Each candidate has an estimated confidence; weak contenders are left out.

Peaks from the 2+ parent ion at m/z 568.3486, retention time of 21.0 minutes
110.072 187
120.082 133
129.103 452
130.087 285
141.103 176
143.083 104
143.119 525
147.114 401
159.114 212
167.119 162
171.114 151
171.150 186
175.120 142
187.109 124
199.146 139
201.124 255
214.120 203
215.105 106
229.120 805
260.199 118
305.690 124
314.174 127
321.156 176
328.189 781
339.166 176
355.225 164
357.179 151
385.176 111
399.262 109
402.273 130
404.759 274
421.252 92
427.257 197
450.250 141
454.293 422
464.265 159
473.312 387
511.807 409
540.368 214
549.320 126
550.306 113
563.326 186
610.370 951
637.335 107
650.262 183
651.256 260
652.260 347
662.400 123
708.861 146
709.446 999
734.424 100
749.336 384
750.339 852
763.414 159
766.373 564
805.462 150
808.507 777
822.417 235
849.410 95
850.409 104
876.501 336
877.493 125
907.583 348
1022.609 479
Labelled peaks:
147.114 y1 +K
260.199 y2 +L
402.273 y4 +AA
473.312 y5 +A
610.370 y6 +H
305.690 y6²⁺
709.446 y7 +V
355.225 y7²⁺
808.507 y8 +V
404.759 y8²⁺
907.583 y9 +V
454.293 y9²⁺
1022.609 y10 +D
511.807 y10²⁺
229.120 b2 +ID
328.189 b3 +V
427.257 b4 +V
734.424 b7 +VHA
805.462 b8 +A
876.501 b9 +A
129.103 y1-H2O
130.087 y1-NH3
201.124 a2
399.262 a4
143.083 int. AA
171.150 int. VV-CO
187.109 int. DV-CO
199.146 int. VV
214.120 int. AAA
215.105 int. DV
314.174 int. DVV
110.072 immonium H
Candidate: IDVVVHAAALK (99%)
Calculated monoisotopic mass: 1134.6761 Da
Mass error: +5.8 ppm
Matched intensity: 61%
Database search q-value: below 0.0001
Source protein: UDP-N-acetylglucosamine 4,6-dehydratase (Inverting) (pseB, A0A4P6HQN5)
Observed mass: 1134.683 Da

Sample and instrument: Digestion enzyme: trypsin. Mass spectrometer Orbitrap Exploris 480, fragmentation HCD.